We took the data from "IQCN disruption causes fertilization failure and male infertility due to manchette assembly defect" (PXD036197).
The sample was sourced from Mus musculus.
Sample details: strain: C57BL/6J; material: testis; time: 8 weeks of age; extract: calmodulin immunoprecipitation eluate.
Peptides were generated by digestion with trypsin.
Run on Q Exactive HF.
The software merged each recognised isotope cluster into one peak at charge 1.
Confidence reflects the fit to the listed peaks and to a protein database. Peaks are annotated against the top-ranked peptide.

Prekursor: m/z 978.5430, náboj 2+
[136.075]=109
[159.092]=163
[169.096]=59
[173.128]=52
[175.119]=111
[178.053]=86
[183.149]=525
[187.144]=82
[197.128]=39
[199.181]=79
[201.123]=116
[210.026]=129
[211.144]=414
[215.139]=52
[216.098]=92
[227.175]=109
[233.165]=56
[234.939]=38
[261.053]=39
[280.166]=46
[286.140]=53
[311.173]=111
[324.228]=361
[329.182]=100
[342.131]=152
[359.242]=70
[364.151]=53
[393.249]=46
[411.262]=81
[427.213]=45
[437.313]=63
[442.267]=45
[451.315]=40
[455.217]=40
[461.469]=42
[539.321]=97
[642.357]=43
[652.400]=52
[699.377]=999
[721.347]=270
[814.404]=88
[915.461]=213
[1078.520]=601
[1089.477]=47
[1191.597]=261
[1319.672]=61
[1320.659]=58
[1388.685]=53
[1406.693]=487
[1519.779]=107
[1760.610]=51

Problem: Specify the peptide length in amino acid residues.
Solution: 18 amino acid residues.

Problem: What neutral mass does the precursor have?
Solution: Using (m/z − 1.00728) × 2, the mass is 1955.071 Da.

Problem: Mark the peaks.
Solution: 175.12 -> y1; 359.24 -> y3; 642.36 -> y6; 699.38 -> y7; 814.40 -> y8; 915.46 -> y9; 1078.52 -> y10; 1191.60 -> y11; 1319.67 -> y12; 1406.69 -> y13; 1519.78 -> y14; 227.18 -> b2; 324.23 -> b3; 437.31 -> b4; 1388.69 -> y13-H2O; 199.18 -> a2; 173.13 -> int(LS-CO); 183.15 -> int(LP-CO); 201.12 -> int(LS); 211.14 -> int(LP); 216.10 -> int(SQ); 311.17 -> int(LSQ-H2O); 329.18 -> int(LSQ); 411.26 -> int(PILS); 442.27 -> int(ILSQ); 539.32 -> int(PILSQ); 652.40 -> int(PILSQI); 136.08 -> imm. Y

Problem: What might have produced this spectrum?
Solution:
1. LLPILSQIYTDGPGEALR (near certain, 99%)

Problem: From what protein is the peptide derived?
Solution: Putative ATP-dependent RNA helicase Pl10 (D1Pas1, P16381), residues 234 to 251.